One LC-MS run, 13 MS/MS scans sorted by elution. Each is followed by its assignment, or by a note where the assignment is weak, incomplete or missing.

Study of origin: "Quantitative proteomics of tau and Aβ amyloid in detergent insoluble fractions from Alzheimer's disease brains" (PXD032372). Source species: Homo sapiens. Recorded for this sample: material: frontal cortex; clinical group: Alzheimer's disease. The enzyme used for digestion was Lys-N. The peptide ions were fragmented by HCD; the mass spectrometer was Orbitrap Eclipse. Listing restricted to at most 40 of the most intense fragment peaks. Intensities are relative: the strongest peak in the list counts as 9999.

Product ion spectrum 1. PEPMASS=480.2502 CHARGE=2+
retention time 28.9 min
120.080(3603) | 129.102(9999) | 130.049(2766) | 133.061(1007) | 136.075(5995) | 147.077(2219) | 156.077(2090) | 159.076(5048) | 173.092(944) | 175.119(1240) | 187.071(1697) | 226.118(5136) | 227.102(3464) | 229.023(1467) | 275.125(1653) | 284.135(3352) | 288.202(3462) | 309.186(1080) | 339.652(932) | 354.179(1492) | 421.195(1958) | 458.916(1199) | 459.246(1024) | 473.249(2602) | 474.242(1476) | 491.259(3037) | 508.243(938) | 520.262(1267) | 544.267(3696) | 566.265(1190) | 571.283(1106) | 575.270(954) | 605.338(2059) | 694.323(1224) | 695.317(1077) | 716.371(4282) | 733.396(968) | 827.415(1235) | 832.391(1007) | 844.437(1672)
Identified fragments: [(491.259, "b4"), (716.371, "b6 +PQ"), (844.437, "b7 +Q"), (226.118, "y2-18"), (227.102, "y2-17"), (354.179, "y3-18"), (473.249, "b4-18"), (474.242, "b4-17"), (571.283, "b5-17"), (827.415, "b7-17"), (120.080, "imm(F)")]
Match: KFNTPQQP
ID confidence: 85%

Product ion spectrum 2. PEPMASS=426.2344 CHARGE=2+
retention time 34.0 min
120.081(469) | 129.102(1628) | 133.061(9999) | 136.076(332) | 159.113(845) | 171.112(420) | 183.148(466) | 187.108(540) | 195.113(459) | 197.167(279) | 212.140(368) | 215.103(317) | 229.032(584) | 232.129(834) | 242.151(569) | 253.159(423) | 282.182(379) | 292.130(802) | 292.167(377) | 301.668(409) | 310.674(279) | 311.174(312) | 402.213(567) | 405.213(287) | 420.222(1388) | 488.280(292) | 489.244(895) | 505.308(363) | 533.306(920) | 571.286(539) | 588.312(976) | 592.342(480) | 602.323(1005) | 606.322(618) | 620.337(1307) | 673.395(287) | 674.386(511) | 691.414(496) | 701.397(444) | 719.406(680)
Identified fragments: [(133.061, "y1 +N"), (232.129, "y2 +V"), (292.167, "b2 +KY"), (420.222, "b3 +Q"), (533.306, "b4 +I"), (620.337, "b5 +S"), (310.674, "b5^2+"), (719.406, "b6 +V"), (215.103, "y2-17"), (402.213, "b3-18"), (602.323, "b5-18"), (301.668, "b5-18^2+"), (701.397, "b6-18"), (592.342, "a5"), (691.414, "a6"), (159.113, "internal SV-28"), (187.108, "internal SV"), (242.151, "internal QI"), (292.130, "internal YQ"), (405.213, "internal YQI"), (136.076, "imm(Y)")]
Match: KYQISVN
ID confidence: 90%

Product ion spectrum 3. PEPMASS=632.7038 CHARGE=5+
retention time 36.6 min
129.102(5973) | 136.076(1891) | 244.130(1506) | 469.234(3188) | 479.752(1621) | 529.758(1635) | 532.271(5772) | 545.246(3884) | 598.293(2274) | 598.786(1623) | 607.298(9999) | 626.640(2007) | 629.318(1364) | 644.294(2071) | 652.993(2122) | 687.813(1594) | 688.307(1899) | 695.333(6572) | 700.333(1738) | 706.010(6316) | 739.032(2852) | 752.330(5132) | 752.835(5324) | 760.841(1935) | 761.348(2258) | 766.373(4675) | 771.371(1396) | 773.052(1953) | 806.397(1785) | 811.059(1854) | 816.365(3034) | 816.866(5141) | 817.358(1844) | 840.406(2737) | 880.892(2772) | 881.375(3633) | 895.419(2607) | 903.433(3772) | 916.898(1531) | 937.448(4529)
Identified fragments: [(607.298, "y11^2+"), (706.010, "y19^3+"), (739.032, "y20^3+ +V"), (811.059, "y22^3+ +DT"), (545.246, "b4"), (598.293, "y11-18^2+"), (598.786, "y11-17^2+")]
Match: KQC[+57.0215]QPSDTVC[+57.0215]ASVRITDPSSSRKDHSVN
ID confidence: 60%
Apparently also in the isolation window: KTQEEGEERAESEQEAYLRED/4 at m/z 632.29, with y4 532.271, y5 695.333, y6 766.373, y7 895.419

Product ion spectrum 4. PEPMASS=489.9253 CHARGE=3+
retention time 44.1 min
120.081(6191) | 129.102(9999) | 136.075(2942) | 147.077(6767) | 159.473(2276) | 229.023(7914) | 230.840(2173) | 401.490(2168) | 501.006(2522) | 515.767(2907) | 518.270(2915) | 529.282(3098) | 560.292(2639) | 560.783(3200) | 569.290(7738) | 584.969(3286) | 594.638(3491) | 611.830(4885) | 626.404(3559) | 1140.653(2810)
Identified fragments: [(147.077, "y2 +AG"), (129.102, "b2^2+ +KK"), (518.270, "b4 +NM[+15.9949]"), (569.290, "b10^2+"), (560.292, "b10-18^2+"), (560.783, "b10-17^2+"), (120.081, "imm(F)")]
Match: KKNM[+15.9949]LFSGTNIAAG
ID confidence: 90%

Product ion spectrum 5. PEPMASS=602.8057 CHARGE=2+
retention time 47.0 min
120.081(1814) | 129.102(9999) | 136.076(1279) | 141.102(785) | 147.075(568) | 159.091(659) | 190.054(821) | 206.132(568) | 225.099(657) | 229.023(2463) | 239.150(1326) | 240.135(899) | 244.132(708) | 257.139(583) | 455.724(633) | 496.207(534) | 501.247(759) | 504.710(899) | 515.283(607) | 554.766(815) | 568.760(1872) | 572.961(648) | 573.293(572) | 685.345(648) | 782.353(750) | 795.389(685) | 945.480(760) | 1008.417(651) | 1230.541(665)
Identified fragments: [(147.075, "y1 +Q"), (244.132, "y2 +P"), (945.480, "y8")]
Match: KMPEM[+15.9949]SIKPQ
ID confidence: 55%

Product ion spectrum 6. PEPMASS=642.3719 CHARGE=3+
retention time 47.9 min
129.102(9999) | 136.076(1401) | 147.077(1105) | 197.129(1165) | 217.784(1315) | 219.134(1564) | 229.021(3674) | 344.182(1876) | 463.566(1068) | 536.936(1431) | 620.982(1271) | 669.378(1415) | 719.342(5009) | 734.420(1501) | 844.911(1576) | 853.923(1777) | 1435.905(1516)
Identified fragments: none made
Match: no peptide assigned

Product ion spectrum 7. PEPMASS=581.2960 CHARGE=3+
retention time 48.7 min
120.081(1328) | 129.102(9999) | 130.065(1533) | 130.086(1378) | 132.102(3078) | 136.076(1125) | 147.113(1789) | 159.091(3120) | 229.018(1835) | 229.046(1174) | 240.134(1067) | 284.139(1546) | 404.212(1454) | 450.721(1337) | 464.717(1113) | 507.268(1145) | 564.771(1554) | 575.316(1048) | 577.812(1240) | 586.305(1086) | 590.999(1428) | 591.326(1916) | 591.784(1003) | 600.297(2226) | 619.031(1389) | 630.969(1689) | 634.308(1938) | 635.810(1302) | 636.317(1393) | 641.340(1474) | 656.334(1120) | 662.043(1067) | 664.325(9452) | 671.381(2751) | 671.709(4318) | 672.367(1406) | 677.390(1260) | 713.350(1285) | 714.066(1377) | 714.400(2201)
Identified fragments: [(132.102, "y1 +L"), (464.717, "b8^2+"), (564.771, "b10^2+ +IS"), (600.297, "b11^2+ +A"), (635.810, "b12^2+ +A"), (664.325, "b13^2+ +G"), (591.784, "b11-17^2+"), (159.091, "imm(W)"), (636.317, "b12^2+ isotope")]
Match: KGKC[+57.0215]TTDHISAAGPWL
ID confidence: 90%

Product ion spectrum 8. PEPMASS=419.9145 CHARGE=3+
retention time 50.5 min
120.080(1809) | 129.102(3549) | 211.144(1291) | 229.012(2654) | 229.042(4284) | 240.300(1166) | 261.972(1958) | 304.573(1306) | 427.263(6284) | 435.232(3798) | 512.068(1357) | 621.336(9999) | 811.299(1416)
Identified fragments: [(435.232, "y3 +PRY"), (621.336, "y5 +SV"), (427.263, "b4"), (120.080, "b2-18^2+"), (211.144, "internal PI")]
Match: KQAVPISVPRY
ID confidence: 90%

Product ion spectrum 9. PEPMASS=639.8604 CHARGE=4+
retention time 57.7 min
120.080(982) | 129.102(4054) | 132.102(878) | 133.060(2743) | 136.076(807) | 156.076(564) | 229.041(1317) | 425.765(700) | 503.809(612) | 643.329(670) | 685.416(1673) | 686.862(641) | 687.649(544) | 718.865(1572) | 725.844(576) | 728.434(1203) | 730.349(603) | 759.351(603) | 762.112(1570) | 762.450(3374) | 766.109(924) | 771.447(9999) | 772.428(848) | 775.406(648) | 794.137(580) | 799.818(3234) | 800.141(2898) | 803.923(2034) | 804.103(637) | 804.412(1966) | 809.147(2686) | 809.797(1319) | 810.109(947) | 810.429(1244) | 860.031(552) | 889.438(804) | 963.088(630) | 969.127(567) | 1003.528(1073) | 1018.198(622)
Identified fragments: none made
Match: no confident match

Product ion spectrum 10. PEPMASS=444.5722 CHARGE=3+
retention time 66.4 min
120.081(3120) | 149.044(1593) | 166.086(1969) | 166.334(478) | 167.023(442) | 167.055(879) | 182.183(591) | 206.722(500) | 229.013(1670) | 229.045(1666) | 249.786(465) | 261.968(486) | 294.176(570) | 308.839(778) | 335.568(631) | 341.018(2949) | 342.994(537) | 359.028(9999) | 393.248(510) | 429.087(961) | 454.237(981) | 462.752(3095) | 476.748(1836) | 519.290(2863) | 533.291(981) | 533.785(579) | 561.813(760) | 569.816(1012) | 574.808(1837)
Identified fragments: none made
Match: unidentified

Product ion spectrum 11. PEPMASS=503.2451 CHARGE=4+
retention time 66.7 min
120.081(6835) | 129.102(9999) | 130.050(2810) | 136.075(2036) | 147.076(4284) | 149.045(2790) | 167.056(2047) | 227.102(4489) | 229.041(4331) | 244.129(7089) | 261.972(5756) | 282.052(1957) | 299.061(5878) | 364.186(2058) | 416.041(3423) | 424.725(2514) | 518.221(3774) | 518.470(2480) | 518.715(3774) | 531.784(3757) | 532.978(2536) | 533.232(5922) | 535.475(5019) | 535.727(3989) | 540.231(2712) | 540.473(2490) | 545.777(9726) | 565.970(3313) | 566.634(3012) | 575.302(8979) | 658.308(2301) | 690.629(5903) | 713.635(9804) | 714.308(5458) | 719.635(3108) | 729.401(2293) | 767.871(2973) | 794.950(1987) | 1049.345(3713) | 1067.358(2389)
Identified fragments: none made
Match: not identified

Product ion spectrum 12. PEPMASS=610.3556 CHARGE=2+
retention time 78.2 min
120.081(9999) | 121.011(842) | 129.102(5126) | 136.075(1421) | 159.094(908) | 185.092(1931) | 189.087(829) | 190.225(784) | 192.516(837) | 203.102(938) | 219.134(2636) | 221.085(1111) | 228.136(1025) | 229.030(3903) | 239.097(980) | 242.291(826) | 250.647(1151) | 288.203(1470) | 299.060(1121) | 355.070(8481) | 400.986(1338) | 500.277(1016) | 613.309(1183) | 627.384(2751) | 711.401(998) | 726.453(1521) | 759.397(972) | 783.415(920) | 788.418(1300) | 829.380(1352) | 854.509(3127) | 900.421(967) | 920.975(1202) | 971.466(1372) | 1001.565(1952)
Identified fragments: [(219.134, "y2 +TV"), (627.384, "b6"), (726.453, "b7 +V"), (854.509, "b8 +Q"), (1001.565, "b9 +F"), (120.081, "imm(F)")]
Match: KGQTLVVQFTV
ID confidence: 90%

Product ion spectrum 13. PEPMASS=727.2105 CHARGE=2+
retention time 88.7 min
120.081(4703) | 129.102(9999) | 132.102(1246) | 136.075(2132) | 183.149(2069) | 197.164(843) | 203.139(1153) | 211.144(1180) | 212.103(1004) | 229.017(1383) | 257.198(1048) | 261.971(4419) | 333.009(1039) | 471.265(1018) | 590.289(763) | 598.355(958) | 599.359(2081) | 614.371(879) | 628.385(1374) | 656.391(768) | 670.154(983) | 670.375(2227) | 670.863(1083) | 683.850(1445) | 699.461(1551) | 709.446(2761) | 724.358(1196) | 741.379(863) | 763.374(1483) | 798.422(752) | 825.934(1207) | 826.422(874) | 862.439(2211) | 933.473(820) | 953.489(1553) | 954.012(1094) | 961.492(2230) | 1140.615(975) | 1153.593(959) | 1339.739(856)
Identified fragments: none made
Match: no confident match